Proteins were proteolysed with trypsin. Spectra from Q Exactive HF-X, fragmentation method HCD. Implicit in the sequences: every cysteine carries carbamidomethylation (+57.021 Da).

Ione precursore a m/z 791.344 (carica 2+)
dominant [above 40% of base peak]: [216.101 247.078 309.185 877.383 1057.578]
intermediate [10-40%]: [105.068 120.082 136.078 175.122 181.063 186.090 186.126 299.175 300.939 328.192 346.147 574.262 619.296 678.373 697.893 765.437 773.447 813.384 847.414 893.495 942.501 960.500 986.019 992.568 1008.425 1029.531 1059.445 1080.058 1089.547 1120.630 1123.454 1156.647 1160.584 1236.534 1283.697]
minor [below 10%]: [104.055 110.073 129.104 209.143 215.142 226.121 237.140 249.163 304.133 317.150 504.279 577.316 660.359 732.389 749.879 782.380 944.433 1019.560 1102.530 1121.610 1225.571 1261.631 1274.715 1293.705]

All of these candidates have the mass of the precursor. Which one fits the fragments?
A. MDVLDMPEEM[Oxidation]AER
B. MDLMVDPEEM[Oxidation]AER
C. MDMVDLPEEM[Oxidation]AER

It is A, MDVLDMPEEM[Oxidation]AER. How many b and y ions does each candidate match? 8 for A, 3 for B and 3 for C.

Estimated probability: 0.99
Peak annotations:
- Imm-M, 104.055
- y1, 175.122
- b2, 247.078
- b3, 346.147
- b5, 574.262
- y7-CH4SO, 813.384
- y7, 877.383
- y8-CH4SO, 944.433
- y8, 1008.425
- y9, 1123.454
- y10, 1236.534
Looks chimeric with: SQTSSSTLSAMHVPENLATSAVR, charge 3, m/z 792.07; its peaks: b2 216.101, b3 317.150, y10 1057.578, y11 1156.647, y12 1293.705